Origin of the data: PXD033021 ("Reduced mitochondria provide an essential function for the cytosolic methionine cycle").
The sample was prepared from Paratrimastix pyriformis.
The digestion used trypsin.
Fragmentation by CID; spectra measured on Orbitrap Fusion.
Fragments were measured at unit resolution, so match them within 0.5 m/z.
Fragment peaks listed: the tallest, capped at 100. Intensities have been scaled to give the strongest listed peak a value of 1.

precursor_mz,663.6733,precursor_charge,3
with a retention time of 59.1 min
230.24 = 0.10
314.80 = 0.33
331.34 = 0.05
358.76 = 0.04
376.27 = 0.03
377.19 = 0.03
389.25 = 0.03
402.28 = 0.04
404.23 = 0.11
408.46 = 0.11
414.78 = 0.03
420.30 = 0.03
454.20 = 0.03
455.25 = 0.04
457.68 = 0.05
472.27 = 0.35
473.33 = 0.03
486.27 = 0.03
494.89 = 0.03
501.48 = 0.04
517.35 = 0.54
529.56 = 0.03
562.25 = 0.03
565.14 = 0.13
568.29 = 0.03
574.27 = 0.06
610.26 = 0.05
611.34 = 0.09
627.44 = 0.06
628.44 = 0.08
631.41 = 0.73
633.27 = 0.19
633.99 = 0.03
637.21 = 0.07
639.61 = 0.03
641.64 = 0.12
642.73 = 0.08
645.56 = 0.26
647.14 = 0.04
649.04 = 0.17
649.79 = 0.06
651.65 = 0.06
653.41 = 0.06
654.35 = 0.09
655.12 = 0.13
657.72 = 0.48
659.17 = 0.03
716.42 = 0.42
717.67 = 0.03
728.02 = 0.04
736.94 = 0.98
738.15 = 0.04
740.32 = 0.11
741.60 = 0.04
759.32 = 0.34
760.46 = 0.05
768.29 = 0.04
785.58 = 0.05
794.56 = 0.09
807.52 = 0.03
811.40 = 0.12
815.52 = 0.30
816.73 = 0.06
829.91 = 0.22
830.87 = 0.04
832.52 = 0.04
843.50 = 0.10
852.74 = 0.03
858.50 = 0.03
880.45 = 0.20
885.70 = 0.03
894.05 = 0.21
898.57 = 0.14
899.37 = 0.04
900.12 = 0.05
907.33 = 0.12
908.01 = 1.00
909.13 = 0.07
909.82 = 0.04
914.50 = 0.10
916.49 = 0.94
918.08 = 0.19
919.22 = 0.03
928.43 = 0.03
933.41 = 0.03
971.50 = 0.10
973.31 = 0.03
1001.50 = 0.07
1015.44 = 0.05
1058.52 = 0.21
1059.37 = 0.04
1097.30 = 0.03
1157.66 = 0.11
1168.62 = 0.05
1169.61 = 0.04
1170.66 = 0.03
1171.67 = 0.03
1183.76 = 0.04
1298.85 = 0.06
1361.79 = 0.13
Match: [TMT6plex]-TADGAAVVSC[Carbamidomethyl]AERPAER (99%)
Calculated monoisotopic mass: 1987.9948 Da
Share of listed intensity explained: 51%
Backbone bonds with an ion: 13 of 16
Residues the ladder does not order: A11-E12, P14-A15
Peak assignments:
ion	m/z
y5^2	314.80
b1	331.34
b2	402.28
b7^2	408.46
y7^2	414.78
y4-NH3	455.25
y4	472.27
y4 13C	473.33
y8^2	494.89
b9^2	501.48
b3	517.35
b4	574.27
y5-NH3	611.34
b5-H2O	627.44
y5	628.44
prec-H2O^3	657.72
b6	716.42
y14^2	736.94
b13^2	759.32
y15^2	794.56
y7-NH3	811.40
b7	815.52
y16^2	829.91
b15^2	843.50
b16^2	908.01
b8	914.50
y8-NH3	971.50
y9-NH3	1058.52
y9-NH3 13C	1059.37
b12	1361.79